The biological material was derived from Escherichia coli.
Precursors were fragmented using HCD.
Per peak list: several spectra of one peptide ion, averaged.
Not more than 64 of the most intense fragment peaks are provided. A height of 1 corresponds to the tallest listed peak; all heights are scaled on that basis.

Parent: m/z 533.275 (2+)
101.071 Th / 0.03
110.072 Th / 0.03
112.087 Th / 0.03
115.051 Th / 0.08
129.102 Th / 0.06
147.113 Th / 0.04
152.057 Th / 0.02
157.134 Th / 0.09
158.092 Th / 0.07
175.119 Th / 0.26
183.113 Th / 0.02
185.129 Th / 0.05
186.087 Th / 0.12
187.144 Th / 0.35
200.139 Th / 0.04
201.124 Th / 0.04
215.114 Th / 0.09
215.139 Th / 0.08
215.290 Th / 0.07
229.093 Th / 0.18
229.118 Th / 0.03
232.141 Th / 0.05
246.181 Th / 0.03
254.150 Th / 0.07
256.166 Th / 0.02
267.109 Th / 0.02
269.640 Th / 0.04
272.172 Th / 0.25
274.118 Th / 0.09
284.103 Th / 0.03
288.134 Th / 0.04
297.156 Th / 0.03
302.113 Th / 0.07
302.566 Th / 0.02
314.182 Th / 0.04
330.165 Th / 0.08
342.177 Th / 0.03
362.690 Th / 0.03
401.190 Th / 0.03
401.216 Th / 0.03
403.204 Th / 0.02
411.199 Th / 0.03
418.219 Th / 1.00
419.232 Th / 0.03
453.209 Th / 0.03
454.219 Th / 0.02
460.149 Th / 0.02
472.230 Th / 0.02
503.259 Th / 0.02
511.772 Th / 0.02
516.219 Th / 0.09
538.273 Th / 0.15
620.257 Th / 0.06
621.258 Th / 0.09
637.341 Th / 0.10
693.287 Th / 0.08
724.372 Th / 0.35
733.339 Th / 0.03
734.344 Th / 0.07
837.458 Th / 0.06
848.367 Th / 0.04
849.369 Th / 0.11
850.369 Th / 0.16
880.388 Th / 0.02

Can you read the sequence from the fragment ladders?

Precursor neutral mass is 1064.535 Da (m/z 533.275, charge state 2+).

The y series is read from the C-terminus and starts from water plus a proton (19.018):
y1 175.119: +156.101 = R
y2 272.172: +97.053 = P
y3 401.216: +129.044 = E
y4 538.273: +137.057 = H
y5 637.341: +99.068 = V
y6 724.372: +87.031 = S
y7 837.458: +113.086 = L/I
From the last y ion to the intact peptide (MH+): 228.08 = a gap consistent with M + P, or N + N

Reading from the N-terminal end, the b series starts at a proton (1.007):
b 115.051: +114.044 = maybe N, or G + G
b 229.093: +114.042 = N
b 342.177: +113.084 = L/I

That gives [114.044 Da]NLSVHEPR; these steps do not settle the rest. Any L could be I.

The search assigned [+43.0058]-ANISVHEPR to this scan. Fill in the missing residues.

Gap 114.044 -> [+43.0058]-A (114.043)
Whole peptide: calculated 1064.536 Da, measured 1064.535.

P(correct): 99%
Ion assignments: H immonium = 110.07 | R-NH3 immonium = 112.09 | b1 = 115.05 | y1-NH3 = 158.09 | y1 = 175.12 | b2 = 229.09 | y4++ = 269.64 | y2 = 272.17 | a3 = 314.18 | b3 = 342.18 | y6++ = 362.69 | y3 = 401.22 | b4-H2O = 411.20 | y7++ = 419.23 | internal-SVHE = 453.21 | y4 = 538.27 | y5 = 637.34 | y6 = 724.37 | y7 = 837.46